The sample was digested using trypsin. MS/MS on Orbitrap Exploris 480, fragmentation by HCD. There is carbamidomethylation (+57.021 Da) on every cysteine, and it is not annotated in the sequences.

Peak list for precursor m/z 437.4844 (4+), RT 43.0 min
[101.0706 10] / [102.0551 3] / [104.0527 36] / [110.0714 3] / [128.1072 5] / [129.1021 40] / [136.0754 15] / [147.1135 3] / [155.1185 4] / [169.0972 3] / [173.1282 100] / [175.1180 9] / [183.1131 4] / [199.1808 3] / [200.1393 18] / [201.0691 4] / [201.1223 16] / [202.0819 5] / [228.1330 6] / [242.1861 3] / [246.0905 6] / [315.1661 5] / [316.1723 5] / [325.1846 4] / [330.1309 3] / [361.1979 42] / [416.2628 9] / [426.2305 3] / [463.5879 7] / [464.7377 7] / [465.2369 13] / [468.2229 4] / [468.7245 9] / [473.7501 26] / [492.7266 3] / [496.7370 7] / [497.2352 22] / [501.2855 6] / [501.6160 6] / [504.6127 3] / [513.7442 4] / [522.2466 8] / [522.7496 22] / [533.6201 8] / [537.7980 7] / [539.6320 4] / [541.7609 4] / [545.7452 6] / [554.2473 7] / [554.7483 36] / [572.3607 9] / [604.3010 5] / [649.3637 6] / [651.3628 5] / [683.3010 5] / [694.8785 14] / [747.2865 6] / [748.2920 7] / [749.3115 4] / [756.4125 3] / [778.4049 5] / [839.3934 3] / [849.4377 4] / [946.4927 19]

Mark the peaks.
| m/z | ion |
|---|---|
| 175.1180 | y1 |
| 649.3637 | y6 |
| 325.1846 | y6^2+ |
| 778.4049 | y7 |
| 849.4377 | y8 |
| 946.4927 | y9 |
| 473.7501 | y9^2+ |
| 316.1723 | y9^3+ |
| 537.7980 | y10^2+ |
| 651.3628 | y12^2+ |
| 694.8785 | y13^2+ |
| 463.5879 | y13^3+ |
| 501.2855 | y14^3+ |
| 246.0905 | b2 |
| 465.2369 | y9-NH3^2+ |
| 315.1661 | int NLS |
| 102.0551 | imm. E |
| 104.0527 | imm. M |
| 501.6160 | y14^3+ isotope |

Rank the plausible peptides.
* MNLSNLKPAEGSTKTR | 99%